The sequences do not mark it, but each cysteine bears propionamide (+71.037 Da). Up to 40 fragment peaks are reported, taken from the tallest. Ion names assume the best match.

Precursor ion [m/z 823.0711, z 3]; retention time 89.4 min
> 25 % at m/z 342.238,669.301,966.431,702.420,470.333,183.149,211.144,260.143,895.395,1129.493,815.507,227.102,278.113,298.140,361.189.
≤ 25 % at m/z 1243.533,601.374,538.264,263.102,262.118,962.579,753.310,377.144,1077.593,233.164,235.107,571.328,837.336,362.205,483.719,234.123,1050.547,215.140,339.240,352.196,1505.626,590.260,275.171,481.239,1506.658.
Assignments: 342.238 = y3, 470.333 = y4, 601.374 = y5, 702.420 = y6, 815.507 = y7, 962.579 = y8, 1077.593 = y9, 215.140 = b2, 352.196 = b3, 481.239 = b4, 538.264 = b5, 669.301 = b6, 895.395 = b8, 966.431 = b9, 483.719 = b9++, 1129.493 = b10, 1243.533 = b11, 1505.626 = b13, 753.310 = b13++, 183.149 = PI-CO internal, 211.144 = PI internal, 227.102 = PE internal, 234.123 = NF-CO internal, 235.107 = AY internal, 260.143 = MK internal, 262.118 = NF internal, 263.102 = FD internal, 278.113 = YN internal, 298.140 = PEA internal, 339.240 = KPI internal, 361.189 = TMK internal, 362.205 = FIT internal, 377.144 = NFD internal
ID: TLHEGMPEAYNFDFITMKPIL 99%
Elemental formula: C114H171N25O32S2; Mass error: -2.0 ppm; Backbone bonds with an ion: 16 of 20; Protein: Phospholipase B-like 1 (PLBD1, Q9GL30); Residues: 525-545

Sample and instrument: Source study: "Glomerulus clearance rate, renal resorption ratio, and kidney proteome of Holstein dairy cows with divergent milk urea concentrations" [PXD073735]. Material from Bos taurus was analysed. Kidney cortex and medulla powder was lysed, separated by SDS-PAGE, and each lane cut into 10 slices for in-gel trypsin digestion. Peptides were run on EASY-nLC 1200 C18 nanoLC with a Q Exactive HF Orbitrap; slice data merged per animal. Recorded for this sample: strain: German Holstein; material: kidney cortex and medulla; medium: total mixed ration, 15% crude protein. Proteolysis was carried out with trypsin. The mass spectrometer was Q Exactive HF.